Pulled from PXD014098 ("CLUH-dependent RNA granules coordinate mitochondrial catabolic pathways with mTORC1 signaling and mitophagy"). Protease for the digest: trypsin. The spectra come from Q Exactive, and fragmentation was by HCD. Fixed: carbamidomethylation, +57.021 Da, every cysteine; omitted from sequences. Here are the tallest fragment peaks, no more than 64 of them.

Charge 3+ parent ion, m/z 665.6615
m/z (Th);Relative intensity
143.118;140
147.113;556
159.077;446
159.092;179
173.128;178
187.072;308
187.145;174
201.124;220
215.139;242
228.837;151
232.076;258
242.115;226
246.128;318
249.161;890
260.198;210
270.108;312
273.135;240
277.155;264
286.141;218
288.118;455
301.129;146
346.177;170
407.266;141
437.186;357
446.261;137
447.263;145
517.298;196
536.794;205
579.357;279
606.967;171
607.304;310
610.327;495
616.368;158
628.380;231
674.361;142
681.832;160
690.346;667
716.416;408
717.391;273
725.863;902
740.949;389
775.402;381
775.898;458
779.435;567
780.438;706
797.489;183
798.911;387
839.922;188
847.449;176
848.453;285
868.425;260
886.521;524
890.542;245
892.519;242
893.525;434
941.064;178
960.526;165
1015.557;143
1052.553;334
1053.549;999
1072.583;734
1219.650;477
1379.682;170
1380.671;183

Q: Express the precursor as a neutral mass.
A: The neutral mass is 1993.963 Da, from (m/z − 1.00728) × 3.

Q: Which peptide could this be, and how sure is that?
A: ASTGEVACFGEGIHTAFLK (prob. 99%)

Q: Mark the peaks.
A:
147.113,y1
159.077,b2
242.115,b3-H2O
260.198,y2
270.108,int(TGE-H2O)
286.141,int(GEV)
288.118,int(TGE)
407.266,y3
536.794,y10++
579.357,y5
610.327,y11++
681.832,y12-NH3++
690.346,y12++
716.416,y6
725.863,y13++
775.402,y14++
775.898,y14++ 13C
839.922,y15++
868.425,y16++
886.521,y8
1015.557,y9
1072.583,y10
1219.650,y11
1379.682,y12

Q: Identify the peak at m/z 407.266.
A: You are looking at y3 at m/z 407.266, which corresponds to the last 3 residues (FLK), charge 1+.